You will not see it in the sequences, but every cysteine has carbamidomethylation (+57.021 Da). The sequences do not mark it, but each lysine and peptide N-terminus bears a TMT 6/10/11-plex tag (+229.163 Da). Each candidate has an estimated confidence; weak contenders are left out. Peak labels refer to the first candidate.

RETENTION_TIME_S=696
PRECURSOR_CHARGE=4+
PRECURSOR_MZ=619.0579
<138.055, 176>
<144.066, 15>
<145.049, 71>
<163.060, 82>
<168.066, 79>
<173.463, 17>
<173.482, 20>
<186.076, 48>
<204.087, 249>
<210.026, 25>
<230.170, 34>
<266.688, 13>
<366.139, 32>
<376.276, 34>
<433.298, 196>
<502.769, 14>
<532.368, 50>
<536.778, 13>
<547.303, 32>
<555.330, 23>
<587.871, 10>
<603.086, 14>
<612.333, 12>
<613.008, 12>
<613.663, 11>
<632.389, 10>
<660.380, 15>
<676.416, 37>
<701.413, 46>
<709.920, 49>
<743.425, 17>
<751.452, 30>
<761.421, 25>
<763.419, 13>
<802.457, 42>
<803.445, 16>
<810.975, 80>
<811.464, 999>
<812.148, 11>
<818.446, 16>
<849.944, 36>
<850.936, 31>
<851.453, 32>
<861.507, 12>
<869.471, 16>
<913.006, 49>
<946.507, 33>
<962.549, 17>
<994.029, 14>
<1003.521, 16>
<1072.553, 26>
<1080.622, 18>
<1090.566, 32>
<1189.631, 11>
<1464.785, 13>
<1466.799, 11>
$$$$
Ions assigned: y1 +K = 376.276 | y2 +G = 433.298 | y3 +V = 532.368 | y3(2+) = 266.688 | y5 +GS = 676.416 | y7 +GQ = 861.507 | y8 +T = 962.549 | b5 = 743.425 | b7-H2O = 869.471 | HexNAc fragment = 138.055 | HexNAc fragment = 144.066 | HexNAc-2H2O = 168.066 | HexNAc-H2O = 186.076 | HexNAc = 204.087 | HexHexNAc = 366.139 | Y0(2+) = 709.920 | Y1(2+) = 811.464 | Y2(2+) = 913.006 | Y3(2+) = 994.029 | intact tag = 230.170
Assignment: N(+1054.37)LTGQGSVGK
Confidence in the match: good, 90%
Mods: an N-glycan of composition HexNAc2Hex4 on N1; Molecular formula: C95[13C]8H175N17[15N]2O49; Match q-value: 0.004; Source protein: Flagellar associated protein (CHLRE_12g544450v5, A0A2K3D6N5); Residues: 575-584; Species: Chlamydomonas reinhardtii; Neutral mass: 2472.202 Da

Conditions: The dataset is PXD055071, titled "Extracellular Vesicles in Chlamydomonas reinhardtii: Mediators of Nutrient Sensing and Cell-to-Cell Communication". The sample was obtained from Chlamydomonas reinhardtii. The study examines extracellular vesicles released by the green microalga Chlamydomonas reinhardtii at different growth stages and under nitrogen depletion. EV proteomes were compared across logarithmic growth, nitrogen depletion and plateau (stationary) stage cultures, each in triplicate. Experimental condition: material: extracellular vesicles from culture medium. Digestion of the proteins employed trypsin. Data were collected with HCD fragmentation on Orbitrap Fusion.